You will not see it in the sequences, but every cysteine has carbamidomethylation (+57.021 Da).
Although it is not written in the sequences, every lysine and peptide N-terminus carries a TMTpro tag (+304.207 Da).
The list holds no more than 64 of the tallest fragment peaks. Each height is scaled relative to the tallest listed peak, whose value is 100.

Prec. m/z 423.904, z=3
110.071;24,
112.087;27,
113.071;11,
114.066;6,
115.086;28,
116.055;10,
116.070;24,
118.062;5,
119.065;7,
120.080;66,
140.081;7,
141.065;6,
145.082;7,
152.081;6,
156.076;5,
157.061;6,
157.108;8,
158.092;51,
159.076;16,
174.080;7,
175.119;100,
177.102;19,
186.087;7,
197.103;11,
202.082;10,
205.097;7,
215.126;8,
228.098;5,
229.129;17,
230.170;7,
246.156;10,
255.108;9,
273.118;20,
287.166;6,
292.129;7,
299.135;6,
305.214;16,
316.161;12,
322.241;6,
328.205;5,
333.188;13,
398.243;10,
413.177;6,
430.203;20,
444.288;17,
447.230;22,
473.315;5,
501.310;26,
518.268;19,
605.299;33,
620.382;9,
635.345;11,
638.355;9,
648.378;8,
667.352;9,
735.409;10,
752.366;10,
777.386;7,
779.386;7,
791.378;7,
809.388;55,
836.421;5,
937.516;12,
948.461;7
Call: RGFSANSAR - 0.99
Mods: only the fixed ones
Theoretical neutral mass: 1268.6910 Da
Backbone bonds with an ion: 8 of 8
Order taken from the database: none
Annotation: y1 at 175.119 | imm F at 120.080 | y8 at 809.388 | y1-NH3 at 158.092 | y6 at 605.299 | imm R-NH3 at 112.087 | b2-NH3 at 501.310 | y4 at 447.230 | internal SAN at 273.118 | y4-NH3 at 430.203 | internal GF-CO at 177.102 | y5 at 518.268 | y2-NH3 at 229.129 | tag ion at 305.214 | internal SA at 159.076 | y3 at 333.188 | b6 at 937.516 | y3-NH3 at 316.161 | internal NS at 202.082 | y2 at 246.156 | b4-NH3 at 735.409 | y7 at 752.366 | internal SAN-H2O at 255.108 | b3-NH3 at 648.378 | y1-H2O at 157.108 | internal GF at 205.097 | internal AN at 186.087 | internal GFS at 292.129 | y8-H2O at 791.378 | internal SA-H2O at 141.065

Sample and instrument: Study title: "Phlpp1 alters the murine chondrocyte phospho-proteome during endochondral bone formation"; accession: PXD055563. Material from Mus musculus was analysed. Recorded for this sample: material: chondrocytes; extract: total protein (unenriched); fraction: 02. Cleavage enzyme: trypsin. Analysis was carried out on Orbitrap Fusion Lumos.